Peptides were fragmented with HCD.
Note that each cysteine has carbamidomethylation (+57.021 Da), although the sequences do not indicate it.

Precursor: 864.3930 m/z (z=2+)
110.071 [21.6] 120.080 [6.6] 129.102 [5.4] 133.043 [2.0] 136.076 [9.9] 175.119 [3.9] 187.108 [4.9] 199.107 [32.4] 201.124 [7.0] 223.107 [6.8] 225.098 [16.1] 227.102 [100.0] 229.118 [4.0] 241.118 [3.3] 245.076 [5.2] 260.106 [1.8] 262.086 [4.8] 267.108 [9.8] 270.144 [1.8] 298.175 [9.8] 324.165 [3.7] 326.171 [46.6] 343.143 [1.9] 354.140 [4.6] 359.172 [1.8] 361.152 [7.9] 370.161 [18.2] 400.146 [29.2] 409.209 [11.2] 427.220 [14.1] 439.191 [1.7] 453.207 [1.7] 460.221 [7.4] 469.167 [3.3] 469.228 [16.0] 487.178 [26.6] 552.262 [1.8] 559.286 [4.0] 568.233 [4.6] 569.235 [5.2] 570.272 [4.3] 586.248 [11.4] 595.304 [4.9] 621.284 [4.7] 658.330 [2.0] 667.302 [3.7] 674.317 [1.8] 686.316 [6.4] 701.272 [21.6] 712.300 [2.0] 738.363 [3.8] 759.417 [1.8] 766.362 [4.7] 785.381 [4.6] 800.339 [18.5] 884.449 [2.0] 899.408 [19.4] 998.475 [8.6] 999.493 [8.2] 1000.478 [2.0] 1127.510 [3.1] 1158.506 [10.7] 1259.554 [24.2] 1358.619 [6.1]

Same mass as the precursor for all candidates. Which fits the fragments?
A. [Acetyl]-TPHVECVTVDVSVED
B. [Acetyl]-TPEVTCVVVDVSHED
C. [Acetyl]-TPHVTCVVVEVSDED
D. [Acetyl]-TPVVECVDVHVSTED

B, namely [Acetyl]-TPEVTCVVVDVSHED.

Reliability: high, 99%
Ions assigned:
  110.07 imm. H
  133.04 imm. C(cam)
  187.11 internal VS
  199.11 internal PE-CO
  201.12 internal VT
  223.11 b2-H2O
  225.10 internal SH
  227.10 internal PE
  229.12 internal EV
  241.12 b2
  245.08 y2-H2O
  260.11 internal CV
  262.09 internal TC
  267.11 internal HE
  324.17 internal VSH
  326.17 internal PEV
  343.14 internal VTC-H2O
  354.14 internal SHE
  359.17 internal CVV
  361.15 internal VTC
  370.16 b3
  400.15 y3
  427.22 internal PEVT
  439.19 internal DVSH
  453.21 internal VSHE
  460.22 internal VTCV
  469.17 y4-H2O
  469.23 b4
  487.18 y4
  552.26 b5-H2O
  568.23 y5-H2O
  570.27 b5
  586.25 y5
  686.32 internal PEVTCV
  701.27 y6
  712.30 b6-H2O
  800.34 y7
  899.41 y8
  998.48 y9
  1158.51 y10
  1259.55 y11
  1358.62 y12